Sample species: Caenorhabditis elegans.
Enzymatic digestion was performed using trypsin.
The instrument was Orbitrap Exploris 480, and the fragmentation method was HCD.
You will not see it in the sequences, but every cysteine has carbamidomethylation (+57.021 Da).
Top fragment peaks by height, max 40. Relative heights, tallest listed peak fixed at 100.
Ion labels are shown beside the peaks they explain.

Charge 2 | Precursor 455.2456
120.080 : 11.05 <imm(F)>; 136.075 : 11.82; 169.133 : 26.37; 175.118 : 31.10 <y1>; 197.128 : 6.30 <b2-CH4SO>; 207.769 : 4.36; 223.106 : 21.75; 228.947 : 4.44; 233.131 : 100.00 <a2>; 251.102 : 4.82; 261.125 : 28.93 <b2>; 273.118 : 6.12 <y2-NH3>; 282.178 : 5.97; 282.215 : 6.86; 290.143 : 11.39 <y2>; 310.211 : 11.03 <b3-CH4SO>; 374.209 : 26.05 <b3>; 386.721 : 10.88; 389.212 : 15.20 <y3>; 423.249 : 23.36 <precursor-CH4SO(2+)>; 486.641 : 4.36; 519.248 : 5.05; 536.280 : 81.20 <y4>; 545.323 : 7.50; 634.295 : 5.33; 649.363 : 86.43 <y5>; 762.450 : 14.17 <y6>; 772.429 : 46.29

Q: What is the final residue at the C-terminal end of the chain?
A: R = arginine.

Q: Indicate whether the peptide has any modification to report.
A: Yes (oxidation on M1).

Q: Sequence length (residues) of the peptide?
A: The peptide is 7 residues long.

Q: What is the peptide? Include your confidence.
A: {"M(ox)LIFVDR": "99%"}

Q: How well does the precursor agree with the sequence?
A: Since the calculated m/z is 455.2468, the error works out to -2.6 ppm.